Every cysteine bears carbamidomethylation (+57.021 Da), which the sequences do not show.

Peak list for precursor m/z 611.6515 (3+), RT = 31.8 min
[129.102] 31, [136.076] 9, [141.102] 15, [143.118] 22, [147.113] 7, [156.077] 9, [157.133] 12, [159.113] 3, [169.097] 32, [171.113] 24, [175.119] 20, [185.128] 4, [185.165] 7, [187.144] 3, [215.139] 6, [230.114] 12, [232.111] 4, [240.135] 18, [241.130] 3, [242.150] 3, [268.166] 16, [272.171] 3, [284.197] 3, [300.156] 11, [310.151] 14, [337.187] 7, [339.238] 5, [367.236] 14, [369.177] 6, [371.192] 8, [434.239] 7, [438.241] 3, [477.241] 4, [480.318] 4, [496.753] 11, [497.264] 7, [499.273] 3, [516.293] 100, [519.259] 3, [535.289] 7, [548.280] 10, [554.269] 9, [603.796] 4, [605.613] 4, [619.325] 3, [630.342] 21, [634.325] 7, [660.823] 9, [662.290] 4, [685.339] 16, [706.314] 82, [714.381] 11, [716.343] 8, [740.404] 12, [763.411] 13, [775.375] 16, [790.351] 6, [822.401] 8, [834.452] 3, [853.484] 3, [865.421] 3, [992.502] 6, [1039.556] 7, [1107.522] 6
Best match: GLITQNVDGLHHAAGSSR
P(correct): 0.99
Modifications: none
Theoretical neutral mass: 1831.9289 Da
Explained intensity: 28%
Bonds covered: 12 of 17
From protein: NAD-dependent protein deacetylase (cobB, Q1D9X2)
Position in protein: 108-125
Neutral mass: 1831.933 Da
Order not fixed by the main ion series: G1-L2, T4-Q5, G9-L10, G15-S17
Fragment matches: 143.118 = a2, 171.113 = b2, 175.119 = y1, 284.197 = b3, 367.236 = b4-H2O, 477.241 = y5, 496.753 = y10^2, 548.280 = y6, 554.269 = y11^2, 603.796 = y12^2, 634.325 = b12-H2O^2, 660.823 = y13^2, 685.339 = y7, 714.381 = b14^2, 716.343 = y14-NH3^2, 775.375 = y15^2, 822.401 = y8, 992.502 = y10, 1107.522 = y11

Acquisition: Organism(s): Myxococcus xanthus DK 1622. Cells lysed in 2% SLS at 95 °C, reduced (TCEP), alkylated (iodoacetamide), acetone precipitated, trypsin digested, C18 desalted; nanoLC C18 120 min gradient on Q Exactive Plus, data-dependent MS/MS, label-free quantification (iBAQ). The sample: strain: DK1622 derivative. enzyme=trypsin.